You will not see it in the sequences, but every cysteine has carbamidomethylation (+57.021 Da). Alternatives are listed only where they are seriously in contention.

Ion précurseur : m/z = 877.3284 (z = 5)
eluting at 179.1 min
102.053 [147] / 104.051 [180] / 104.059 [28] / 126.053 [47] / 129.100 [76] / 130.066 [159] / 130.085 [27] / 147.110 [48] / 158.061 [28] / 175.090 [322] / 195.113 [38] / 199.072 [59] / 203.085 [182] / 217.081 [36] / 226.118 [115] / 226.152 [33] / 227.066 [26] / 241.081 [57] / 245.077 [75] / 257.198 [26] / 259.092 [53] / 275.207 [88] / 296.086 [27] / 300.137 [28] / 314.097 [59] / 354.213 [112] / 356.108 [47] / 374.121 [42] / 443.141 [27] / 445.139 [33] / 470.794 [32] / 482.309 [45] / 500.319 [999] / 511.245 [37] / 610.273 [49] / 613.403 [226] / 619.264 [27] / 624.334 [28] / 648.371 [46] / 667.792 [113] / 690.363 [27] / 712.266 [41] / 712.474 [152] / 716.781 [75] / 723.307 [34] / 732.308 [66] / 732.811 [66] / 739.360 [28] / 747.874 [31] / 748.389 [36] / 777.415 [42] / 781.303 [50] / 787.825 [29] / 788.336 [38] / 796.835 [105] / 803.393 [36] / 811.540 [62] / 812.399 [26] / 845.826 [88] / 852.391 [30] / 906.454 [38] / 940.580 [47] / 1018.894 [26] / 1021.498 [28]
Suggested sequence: MAPPPKEVEEDS(ph)EDEEMS(ph)EDEEDDS(ph)S(ph)GEEVVIPQKK (about even, 60%)
Precursor neutral mass: 4381.606 Da
Fragment annotation: [(102.053, "imm(E)"), (104.051, "imm(M)"), (130.085, "y1-NH3"), (147.110, "y1"), (175.090, "a2"), (195.113, "PP internal"), (203.085, "b2"), (217.081, "ED-CO internal"), (226.118, "PQ internal"), (227.066, "ED-H2O internal"), (241.081, "EE-H2O internal"), (245.077, "ED internal"), (257.198, "y2-H2O"), (259.092, "EE internal"), (275.207, "y2"), (300.137, "b3"), (354.213, "PQK internal"), (356.108, "EED-H2O internal"), (374.121, "EED internal"), (470.794, "y8²⁺"), (482.309, "y4-H2O"), (500.319, "y4"), (613.403, "y5"), (648.371, "PPPKEV internal"), (712.474, "y6"), (788.336, "y13²⁺"), (811.540, "y7"), (940.580, "y8")]

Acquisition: The sample was prepared from Homo sapiens. Sample details: health: multiple myeloma; strain: AMO-1; extract: phosphopeptide enrichment (Fe3+-IMAC). For digestion, trypsin was used. The mass spectrometer used was Q Exactive Plus, with HCD as the fragmentation method.